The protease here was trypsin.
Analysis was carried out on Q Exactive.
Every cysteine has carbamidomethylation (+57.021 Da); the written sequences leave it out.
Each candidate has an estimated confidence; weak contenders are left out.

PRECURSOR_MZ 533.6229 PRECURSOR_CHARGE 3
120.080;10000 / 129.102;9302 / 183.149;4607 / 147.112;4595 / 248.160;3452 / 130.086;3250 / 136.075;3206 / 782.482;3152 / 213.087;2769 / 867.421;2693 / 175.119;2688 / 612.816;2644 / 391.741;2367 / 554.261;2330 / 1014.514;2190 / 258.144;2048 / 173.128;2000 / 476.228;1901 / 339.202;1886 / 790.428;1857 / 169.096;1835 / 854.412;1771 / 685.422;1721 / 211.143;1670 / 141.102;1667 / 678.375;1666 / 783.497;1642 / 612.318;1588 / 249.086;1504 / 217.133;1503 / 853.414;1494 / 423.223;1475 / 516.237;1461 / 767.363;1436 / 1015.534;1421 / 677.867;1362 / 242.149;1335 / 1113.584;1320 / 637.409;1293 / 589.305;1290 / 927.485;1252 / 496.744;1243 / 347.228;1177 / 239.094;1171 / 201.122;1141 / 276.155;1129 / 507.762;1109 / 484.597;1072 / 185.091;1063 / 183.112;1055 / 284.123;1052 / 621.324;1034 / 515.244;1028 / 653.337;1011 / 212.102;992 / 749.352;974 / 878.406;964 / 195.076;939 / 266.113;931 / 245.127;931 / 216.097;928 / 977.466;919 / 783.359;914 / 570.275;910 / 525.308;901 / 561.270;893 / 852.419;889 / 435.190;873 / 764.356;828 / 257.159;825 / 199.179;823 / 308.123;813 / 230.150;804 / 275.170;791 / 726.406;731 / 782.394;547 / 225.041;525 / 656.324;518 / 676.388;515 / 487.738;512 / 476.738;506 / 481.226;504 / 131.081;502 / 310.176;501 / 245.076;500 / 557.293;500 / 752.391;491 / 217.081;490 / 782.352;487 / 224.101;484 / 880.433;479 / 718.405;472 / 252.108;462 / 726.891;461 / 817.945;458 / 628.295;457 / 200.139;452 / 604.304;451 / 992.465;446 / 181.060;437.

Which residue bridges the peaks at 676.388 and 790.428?
A residue mass of 114.043, that of asparagine (N), matches the observed gap of 114.040.

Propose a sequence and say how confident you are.
FPIQVSHNESLVTK (99%)

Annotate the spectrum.
120.080  immonium F
129.102  y1-H2O
130.086  y1-NH3
147.112  y1
217.133  a2
230.150  y2-H2O
245.127  b2
248.160  y2
339.202  internal PIQ
347.228  y3
484.597  y13+++
507.762  y9++
557.293  y10++
561.270  b10-H2O++
570.275  b10++
612.318  y11-H2O++
612.816  y11-NH3++
621.324  y11++
676.388  y6
677.867  y12++
678.375  y12++ iso1
790.428  y7
927.485  y8
1014.514  y9
1113.584  y10